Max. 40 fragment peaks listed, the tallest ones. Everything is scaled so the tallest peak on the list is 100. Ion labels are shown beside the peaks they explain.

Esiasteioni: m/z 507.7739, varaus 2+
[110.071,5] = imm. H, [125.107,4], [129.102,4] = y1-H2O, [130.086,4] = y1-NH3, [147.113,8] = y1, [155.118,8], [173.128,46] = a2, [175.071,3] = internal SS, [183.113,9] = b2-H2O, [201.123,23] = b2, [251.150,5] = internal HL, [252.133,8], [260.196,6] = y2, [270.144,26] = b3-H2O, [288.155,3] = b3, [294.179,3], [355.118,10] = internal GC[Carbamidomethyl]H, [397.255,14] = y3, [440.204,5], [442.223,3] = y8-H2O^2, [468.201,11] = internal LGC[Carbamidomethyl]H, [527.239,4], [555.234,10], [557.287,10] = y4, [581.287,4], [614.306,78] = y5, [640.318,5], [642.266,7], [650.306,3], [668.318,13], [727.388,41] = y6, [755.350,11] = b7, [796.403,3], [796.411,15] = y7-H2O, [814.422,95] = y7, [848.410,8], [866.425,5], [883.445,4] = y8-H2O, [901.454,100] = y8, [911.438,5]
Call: LSSLGC[Carbamidomethyl]HLK, probability 99%
Mods: carbamidomethylation on C6 | Chemical formula: C43H75N13O13S | Error: +0.4 ppm | Observed mass: 1013.533 Da | Residues whose order the peaks leave open: none

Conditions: enzyme=trypsin. Run on Orbitrap Fusion Lumos.